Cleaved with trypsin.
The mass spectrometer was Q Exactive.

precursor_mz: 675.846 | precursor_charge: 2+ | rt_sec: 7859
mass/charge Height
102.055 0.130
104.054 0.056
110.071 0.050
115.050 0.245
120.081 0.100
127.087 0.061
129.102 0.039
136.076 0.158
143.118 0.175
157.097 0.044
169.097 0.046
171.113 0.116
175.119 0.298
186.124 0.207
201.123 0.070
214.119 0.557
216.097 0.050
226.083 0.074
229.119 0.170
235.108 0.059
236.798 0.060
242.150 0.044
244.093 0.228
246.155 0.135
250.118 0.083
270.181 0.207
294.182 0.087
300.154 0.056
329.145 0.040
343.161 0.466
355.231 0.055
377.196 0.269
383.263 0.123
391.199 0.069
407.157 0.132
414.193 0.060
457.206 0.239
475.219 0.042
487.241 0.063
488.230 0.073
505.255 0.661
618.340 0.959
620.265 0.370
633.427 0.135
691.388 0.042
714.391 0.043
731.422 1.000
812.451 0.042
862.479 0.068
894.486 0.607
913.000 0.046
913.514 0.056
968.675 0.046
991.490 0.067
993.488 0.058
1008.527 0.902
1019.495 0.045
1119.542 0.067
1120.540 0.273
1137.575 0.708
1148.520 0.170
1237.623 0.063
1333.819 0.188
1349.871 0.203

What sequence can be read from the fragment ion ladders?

The precursor is at m/z 675.846, its charge is 2+, and its neutral mass is 1349.677 Da.

For the y series, read from the C-terminus and start from water plus a proton (19.018):
y1 175.119: +156.101 = R
y2 246.155: +71.036 = A
y3 377.196: +131.041 = M
y4 505.255: +128.059 = Q
y5 618.340: +113.085 = L/I
y6 731.422: +113.082 = L/I
y7 894.486: +163.064 = Y
y8 1008.527: +114.041 = N
y9 1137.575: +129.048 = E
Remainder from the last y ion to MH+: 213.11 = possibly G + R, or N + V (order not shown)

b series read N-terminus first; origin at a proton (1.007):
b? 115.050: +114.043 = a gap consistent with N, or G + G
b? 214.119: +99.069 = V
b? 343.161: +129.042 = E
b? 457.206: +114.045 = N
b? 620.265: +163.059 = Y

That gives <gap 114.043>VENYLLQMAR; these steps do not settle the rest. Any L could be I.

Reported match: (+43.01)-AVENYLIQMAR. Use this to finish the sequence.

Gap 114.043 -> (+43.01)-A (114.043)
Peptide mass: 1349.676 Da (calculated).

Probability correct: 90%
Marked peaks:
  102.055 Imm-E
  104.054 Imm-M
  115.050 b1
  136.076 Imm-Y
  175.119 y1
  186.124 a2
  201.123 internal-VE-CO
  214.119 b2
  216.097 internal-EN-CO
  226.083 internal-EN-H2O
  229.119 internal-VE
  242.150 internal-IQ
  244.093 internal-EN
  246.155 y2
  343.161 b3
  355.231 internal-LIQ
  377.196 y3
  391.199 internal-NYL
  407.157 internal-ENY
  457.206 b4
  487.241 y4-H2O
  488.230 y4-NH3
  505.255 y4
  618.340 y5
  620.265 b5
  714.391 y6-NH3
  731.422 y6
  894.486 y7
  1008.527 y8
  1120.540 y9-NH3
  1137.575 y9